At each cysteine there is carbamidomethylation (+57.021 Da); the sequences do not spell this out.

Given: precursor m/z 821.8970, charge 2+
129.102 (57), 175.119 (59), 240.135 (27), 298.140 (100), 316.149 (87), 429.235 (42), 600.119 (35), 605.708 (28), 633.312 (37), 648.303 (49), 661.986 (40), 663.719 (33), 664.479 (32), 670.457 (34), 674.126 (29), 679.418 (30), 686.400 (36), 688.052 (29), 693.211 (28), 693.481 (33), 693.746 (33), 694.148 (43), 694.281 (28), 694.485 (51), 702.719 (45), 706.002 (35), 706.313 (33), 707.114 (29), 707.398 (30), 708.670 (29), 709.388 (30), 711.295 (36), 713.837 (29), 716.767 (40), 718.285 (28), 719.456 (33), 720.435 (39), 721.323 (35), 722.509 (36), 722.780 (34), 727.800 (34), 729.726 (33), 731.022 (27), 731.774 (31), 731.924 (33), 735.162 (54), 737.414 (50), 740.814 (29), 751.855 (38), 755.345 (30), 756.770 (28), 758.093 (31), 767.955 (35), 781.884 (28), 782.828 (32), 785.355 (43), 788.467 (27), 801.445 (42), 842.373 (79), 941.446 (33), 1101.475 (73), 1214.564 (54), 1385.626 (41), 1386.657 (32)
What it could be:
1. DSILLCVGHNSGNEK, near certain
Modified residues: only the fixed ones; Chemical formula: C67H111N21O25S; Precursor error: +0.8 ppm; Bonds covered: 7 of 14; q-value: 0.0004; Measured neutral mass: 1641.779 Da; Residues whose order the peaks leave open: D1-I3, N10-K15
Ions assigned:
129.102 57 y1-H2O
175.119 59 n/a
240.135 27 n/a
298.140 100 b3-H2O
316.149 87 b3
429.235 42 b4
600.119 35 n/a
605.708 28 n/a
633.312 37 n/a
648.303 49 y6
661.986 40 n/a
663.719 33 n/a
664.479 32 n/a
670.457 34 n/a
674.126 29 n/a
679.418 30 n/a
686.400 36 n/a
688.052 29 n/a
693.211 28 n/a
693.481 33 n/a
693.746 33 n/a
694.148 43 n/a
694.281 28 n/a
694.485 51 n/a
702.719 45 n/a
706.002 35 n/a
706.313 33 n/a
707.114 29 n/a
707.398 30 n/a
708.670 29 n/a
709.388 30 n/a
711.295 36 n/a
713.837 29 n/a
716.767 40 n/a
718.285 28 n/a
719.456 33 n/a
720.435 39 n/a
721.323 35 n/a
722.509 36 n/a
722.780 34 n/a
727.800 34 n/a
729.726 33 n/a
731.022 27 n/a
731.774 31 n/a
731.924 33 n/a
735.162 54 n/a
737.414 50 n/a
740.814 29 n/a
751.855 38 n/a
755.345 30 n/a
756.770 28 n/a
758.093 31 n/a
767.955 35 n/a
781.884 28 n/a
782.828 32 n/a
785.355 43 y7
788.467 27 n/a
801.445 42 n/a
842.373 79 y8
941.446 33 y9
1101.475 73 y10
1214.564 54 y11
1385.626 41 n/a
1386.657 32 n/a

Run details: The peptides come from proteins digested with trypsin. Instrument and fragmentation method: Q Exactive HF, HCD.